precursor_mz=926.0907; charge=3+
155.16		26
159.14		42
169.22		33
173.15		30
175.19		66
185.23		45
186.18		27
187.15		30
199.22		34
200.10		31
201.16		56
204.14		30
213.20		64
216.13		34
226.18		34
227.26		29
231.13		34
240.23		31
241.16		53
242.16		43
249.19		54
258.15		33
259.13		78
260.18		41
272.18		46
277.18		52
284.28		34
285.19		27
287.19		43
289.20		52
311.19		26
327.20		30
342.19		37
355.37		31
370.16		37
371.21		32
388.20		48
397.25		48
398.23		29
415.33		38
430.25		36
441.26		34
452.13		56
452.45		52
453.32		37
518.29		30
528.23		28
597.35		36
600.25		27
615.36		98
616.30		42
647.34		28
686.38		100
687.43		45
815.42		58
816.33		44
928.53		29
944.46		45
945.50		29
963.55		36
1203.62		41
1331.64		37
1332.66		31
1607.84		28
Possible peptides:
1) ISGAAQSLAELQFEEEEEEAYYNR - 0.99
PTMs: none; Error: -0.3 ppm; Intensity explained: 35%; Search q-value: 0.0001; Source protein: DNA helicase (LOC409839, A0A7M7R480); Observed mass: 2775.250 Da; Residues whose order the peaks leave open: I1-S2, A4-Q6, S7-E10, L11-Q12, F13-E14, A20-Y21
Assignments:
155.16		26 ?
159.14		42 ?
169.22		33 ?
173.15		30 a2
175.19		66 y1
185.23		45 ?
186.18		27 ?
187.15		30 ?
199.22		34 ?
200.10		31 ?
201.16		56 b2
204.14		30 ?
213.20		64 ?
216.13		34 ?
226.18		34 ?
227.26		29 ?
231.13		34 ?
240.23		31 b3-H2O
241.16		53 ?
242.16		43 ?
249.19		54 ?
258.15		33 b3
259.13		78 ?
260.18		41 ?
272.18		46 ?
277.18		52 ?
284.28		34 ?
285.19		27 ?
287.19		43 ?
289.20		52 y2
311.19		26 b4-H2O
327.20		30 ?
342.19		37 ?
355.37		31 ?
370.16		37 ?
371.21		32 ?
388.20		48 ?
397.25		48 ?
398.23		29 ?
415.33		38 ?
430.25		36 ?
441.26		34 ?
452.13		56 y3
452.45		52 ?
453.32		37 ?
518.29		30 ?
528.23		28 b6
597.35		36 y4-H2O or b7-H2O
600.25		27 ?
615.36		98 y4 or b7
616.30		42 ?
647.34		28 ?
686.38		100 y5
687.43		45 y5 M+1
815.42		58 y6
816.33		44 ?
928.53		29 b10
944.46		45 y7
945.50		29 y7 M+1
963.55		36 ?
1203.62		41 ?
1331.64		37 y10
1332.66		31 y10 M+1
1607.84		28 y12

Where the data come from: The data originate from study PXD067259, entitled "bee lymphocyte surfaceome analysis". The sample was sourced from Apis mellifera. Experimental condition: material: hemocytes; extract: cell-surface tryptic shaving peptides. enzyme=trypsin. MS/MS on Orbitrap Exploris 240, fragmentation by HCD. Fragment tolerance: 0.5 m/z.